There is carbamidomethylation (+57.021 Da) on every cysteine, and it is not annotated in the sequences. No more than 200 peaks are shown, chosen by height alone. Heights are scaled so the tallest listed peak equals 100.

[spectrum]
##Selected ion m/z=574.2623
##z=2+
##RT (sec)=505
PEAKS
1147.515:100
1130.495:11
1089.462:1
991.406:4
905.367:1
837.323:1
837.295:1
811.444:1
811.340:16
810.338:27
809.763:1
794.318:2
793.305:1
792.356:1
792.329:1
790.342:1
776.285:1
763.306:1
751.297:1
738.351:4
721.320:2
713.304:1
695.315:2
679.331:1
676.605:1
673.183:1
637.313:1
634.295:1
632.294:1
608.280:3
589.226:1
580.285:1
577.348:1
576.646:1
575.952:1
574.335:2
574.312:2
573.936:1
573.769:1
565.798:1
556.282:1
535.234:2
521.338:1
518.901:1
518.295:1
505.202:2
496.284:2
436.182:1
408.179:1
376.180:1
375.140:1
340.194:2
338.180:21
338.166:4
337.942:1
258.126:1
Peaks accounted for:
338.180 y2
436.182 y3-NH3
580.285 a5
608.280 b5
695.315 b6
790.342 y6
792.329 b7-H2O
793.305 b7-NH3
810.338 b7
811.340 b7 isotope
991.406 y8
1147.515 prec
Hits:
1. RSNSYSDYR, near certain
Molecular formula: C47H70N16O18 | Error: +4.0 ppm | Matched intensity: 75% | Bonds covered: 5 of 8 | Residues whose order the peaks leave open: S2-N3, S4-Y5, Y8-R9

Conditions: Biological source: Flavobacterium johnsoniae. The sample: medium: CYE medium. Protein digestion was performed with trypsin. Instrument | timsTOF Pro.